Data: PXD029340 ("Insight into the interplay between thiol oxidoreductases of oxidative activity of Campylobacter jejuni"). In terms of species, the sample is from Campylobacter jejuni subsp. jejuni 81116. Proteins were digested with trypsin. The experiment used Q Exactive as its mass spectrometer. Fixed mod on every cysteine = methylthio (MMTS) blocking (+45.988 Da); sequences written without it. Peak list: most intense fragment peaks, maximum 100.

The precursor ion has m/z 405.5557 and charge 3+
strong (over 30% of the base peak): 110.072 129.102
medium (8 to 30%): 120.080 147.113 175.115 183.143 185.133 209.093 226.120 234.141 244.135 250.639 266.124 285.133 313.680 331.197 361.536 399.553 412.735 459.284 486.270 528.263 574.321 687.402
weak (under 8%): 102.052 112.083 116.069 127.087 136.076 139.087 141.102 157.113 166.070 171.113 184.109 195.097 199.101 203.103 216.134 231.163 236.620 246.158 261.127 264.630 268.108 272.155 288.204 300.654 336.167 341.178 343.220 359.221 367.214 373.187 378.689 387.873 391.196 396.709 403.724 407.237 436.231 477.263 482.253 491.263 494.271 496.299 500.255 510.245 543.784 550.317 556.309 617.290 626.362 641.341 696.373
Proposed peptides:
1) DKFHLDKPSK 0.99
Mods: none
Error: -0.2 ppm
Matched intensity: 63%
Bond coverage: 9 of 9
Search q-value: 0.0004
Observed mass: 1213.645 Da
Order not shown by the fragments: none
Assignments: 110.072 -> Imm-H, 120.080 -> Imm-F, 129.102 -> y1-18, 147.113 -> y1, 216.134 -> a2, 226.120 -> b2-18, 234.141 -> y2, 264.630 -> b4^2+, 285.133 -> internal-FH, 331.197 -> y3, 367.214 -> y9^3+, 373.187 -> b3-18, 378.689 -> b6^2+, 391.196 -> b3, 399.553 -> p-18^3+, 403.724 -> y7-18^2+, 412.735 -> y7^2+, 477.263 -> y8-18^2+, 482.253 -> b8-18^2+, 486.270 -> y8^2+, 491.263 -> b8^2+, 494.271 -> internal-HLDK, 510.245 -> b4-18, 528.263 -> b4, 550.317 -> y9^2+, 556.309 -> y5-18, 574.321 -> y5, 641.341 -> b5, 687.402 -> y6